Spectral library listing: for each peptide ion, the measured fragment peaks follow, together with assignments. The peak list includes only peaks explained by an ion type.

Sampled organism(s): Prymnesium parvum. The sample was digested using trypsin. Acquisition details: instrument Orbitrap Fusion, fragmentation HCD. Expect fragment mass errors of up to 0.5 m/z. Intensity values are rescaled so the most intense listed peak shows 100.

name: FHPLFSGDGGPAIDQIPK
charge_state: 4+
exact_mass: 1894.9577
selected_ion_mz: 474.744
MZ|int (%)|annotation
143.10|10|b2++
147.12|24|y1+
226.18|19|y2-H2O+
243.16|9|y4++
244.15|100|y2+
285.14|56|b2+
357.20|28|y3+
382.33|9|b3+
441.24|5|y8++
451.27|17|b8++
467.29|9|y4-H2O+ or a4+
468.32|10|y4-NH3+
485.23|10|y4+
495.32|21|b4+
496.29|8|b4+ iso1
600.31|29|y5+
601.26|6|y5+ iso1
642.38|8|b5+
711.37|5|b6-H2O+
713.43|15|y6+
1015.52|15|b10+
1016.46|7|b10+ iso1
Estimated confidence: 99%

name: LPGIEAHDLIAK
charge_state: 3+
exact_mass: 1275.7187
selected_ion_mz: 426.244
MZ|int (%)|annotation
129.11|100|y1-H2O+
147.16|91|y1+
183.14|28|a2+
211.14|9|b2+
218.20|78|y2+
240.17|12|a3+
268.22|33|b3+
331.22|22|y3+
348.72|16|y6++
384.29|11|y7++
417.26|42|b8++
444.30|25|y4+
448.70|10|y8++
505.22|7|y9++
533.78|28|y10++
559.33|29|y5+
566.24|35|b11++
582.32|12|y11++
696.48|31|y6+
767.42|32|y7+
833.46|42|b8+
896.47|40|y8+
1066.66|13|y10+
Estimated confidence: 99%

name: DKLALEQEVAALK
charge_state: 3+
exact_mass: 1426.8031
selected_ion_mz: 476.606
MZ|int (%)|annotation
129.12|100|y1-H2O+
147.08|99|y1+
215.09|32|b4++
242.20|49|y2-H2O+
244.08|27|b2+
260.19|67|y2+
331.23|50|y3+
339.16|43|b3-H2O+
357.17|19|b3+
402.31|83|y4+
428.18|66|b4+
429.16|13|b4+ iso1
484.28|15|y5-NH3+
501.36|51|y5+
502.43|19|y5+ iso1
523.34|13|b5-H2O+
541.40|73|b5+
630.41|57|y6+
670.39|12|b6+
758.47|22|y7+
Estimated confidence: 99%